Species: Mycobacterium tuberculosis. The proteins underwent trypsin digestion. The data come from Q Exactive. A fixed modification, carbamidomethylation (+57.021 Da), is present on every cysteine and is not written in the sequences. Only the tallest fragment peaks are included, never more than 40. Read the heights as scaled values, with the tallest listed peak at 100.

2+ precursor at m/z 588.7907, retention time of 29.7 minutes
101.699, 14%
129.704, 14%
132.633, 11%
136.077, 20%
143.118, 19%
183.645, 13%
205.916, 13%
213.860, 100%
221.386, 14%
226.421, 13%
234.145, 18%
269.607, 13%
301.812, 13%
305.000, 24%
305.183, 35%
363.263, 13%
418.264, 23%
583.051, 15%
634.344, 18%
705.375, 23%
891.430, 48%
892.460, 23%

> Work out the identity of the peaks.
234.15 y2+, 305.18 y3+, 418.26 y4+, 634.34 y6+, 705.38 y7+, 891.43 y9+

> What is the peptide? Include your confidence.
DGIDAASEIASK (99%)

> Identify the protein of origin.
Transcriptional regulatory protein PdtaR (pdtaR, P9WGM3), residues 72 to 83.

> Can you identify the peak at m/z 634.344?
The peak at m/z 634.344 belongs to y6+, i.e. the last 6 residues (SEIASK), charge 1+.